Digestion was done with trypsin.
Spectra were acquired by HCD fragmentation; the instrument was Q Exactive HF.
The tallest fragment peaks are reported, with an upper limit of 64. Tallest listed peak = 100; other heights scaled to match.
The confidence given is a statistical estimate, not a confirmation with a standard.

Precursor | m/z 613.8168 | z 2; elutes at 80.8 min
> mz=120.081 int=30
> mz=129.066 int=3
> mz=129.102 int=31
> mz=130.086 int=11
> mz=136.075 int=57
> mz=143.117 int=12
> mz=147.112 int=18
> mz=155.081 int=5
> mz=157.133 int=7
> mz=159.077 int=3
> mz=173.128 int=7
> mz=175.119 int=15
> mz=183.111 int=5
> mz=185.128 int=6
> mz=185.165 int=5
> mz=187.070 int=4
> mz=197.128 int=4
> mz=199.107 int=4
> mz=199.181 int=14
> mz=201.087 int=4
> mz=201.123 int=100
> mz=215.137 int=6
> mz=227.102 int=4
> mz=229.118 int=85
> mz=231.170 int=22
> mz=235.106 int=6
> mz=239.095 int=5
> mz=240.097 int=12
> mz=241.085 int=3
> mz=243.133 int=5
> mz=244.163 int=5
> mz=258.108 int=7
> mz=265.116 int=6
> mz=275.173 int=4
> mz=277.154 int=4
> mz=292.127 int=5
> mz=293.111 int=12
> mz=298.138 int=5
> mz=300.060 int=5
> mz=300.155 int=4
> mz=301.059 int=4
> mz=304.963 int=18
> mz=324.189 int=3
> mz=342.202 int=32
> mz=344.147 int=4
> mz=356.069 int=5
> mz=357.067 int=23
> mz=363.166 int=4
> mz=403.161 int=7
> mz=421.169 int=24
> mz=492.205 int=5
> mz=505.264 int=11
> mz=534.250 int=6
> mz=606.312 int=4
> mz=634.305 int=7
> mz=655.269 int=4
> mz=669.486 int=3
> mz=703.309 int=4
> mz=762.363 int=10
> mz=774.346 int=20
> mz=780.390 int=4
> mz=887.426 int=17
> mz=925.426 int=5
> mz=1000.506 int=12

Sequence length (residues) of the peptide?
The peptide has 10 residues.

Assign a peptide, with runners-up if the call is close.
  DLLYEQYAIV: very strong, 99%

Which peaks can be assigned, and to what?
{"136.08": "immonium Y", "157.13": "internal AI-CO", "185.13": "internal AI", "201.12": "a2", "229.12": "b2", "231.17": "y2", "235.11": "internal YA", "240.10": "internal EQ-H2O", "258.11": "internal EQ", "265.12": "internal YE-CO", "277.15": "internal LY", "292.13": "internal QY", "293.11": "internal YE", "324.19": "b3-H2O", "342.20": "b3", "363.17": "internal QYA", "403.16": "internal YEQ-H2O", "421.17": "internal YEQ", "492.21": "internal EQYA", "505.26": "b4", "534.25": "internal LYEQ", "606.31": "a5", "634.31": "b5", "762.36": "b6", "925.43": "b7"}